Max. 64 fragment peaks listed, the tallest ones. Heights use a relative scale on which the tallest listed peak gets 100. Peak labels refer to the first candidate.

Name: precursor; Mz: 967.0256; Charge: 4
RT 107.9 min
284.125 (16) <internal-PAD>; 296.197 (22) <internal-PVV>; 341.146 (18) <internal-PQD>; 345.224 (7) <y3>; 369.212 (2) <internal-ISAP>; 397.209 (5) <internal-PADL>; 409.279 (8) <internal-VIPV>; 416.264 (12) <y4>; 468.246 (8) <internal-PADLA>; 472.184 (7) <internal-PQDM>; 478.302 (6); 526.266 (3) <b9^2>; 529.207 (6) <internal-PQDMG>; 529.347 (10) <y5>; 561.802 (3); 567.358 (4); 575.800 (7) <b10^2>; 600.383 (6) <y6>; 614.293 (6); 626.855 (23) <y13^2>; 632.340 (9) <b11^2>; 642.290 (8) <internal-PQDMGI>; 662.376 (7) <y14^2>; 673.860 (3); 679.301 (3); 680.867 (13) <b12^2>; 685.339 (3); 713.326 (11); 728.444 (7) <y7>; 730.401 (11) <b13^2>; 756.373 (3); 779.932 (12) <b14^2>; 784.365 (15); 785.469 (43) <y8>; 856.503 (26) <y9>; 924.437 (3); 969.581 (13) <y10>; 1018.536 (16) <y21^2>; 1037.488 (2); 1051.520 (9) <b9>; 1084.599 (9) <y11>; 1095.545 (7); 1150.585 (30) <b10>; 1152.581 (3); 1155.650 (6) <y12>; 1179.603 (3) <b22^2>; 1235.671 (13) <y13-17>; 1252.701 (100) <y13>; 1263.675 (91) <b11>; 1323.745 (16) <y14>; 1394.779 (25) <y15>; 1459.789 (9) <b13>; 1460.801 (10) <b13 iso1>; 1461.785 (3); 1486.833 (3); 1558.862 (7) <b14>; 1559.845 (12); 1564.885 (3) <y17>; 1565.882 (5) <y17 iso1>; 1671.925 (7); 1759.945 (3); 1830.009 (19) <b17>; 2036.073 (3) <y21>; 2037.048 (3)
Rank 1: VIDYSRPYGVIPVVISAPQDMGIAAPADLAGQALAVAR
Est. probability: 99%
Not ruled out: none found
Calculated mass: 3864.0608 Da; Error: +3.2 ppm; From protein: Amino acid ABC transporter substrate-binding protein, PAAT family (Pden_4667, A1BB34)

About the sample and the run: The sample derives from Paracoccus denitrificans SD1. Experimental condition: material: cells. The digestion used trypsin. Fragment spectra were generated by HCD and measured on Orbitrap Exploris 480.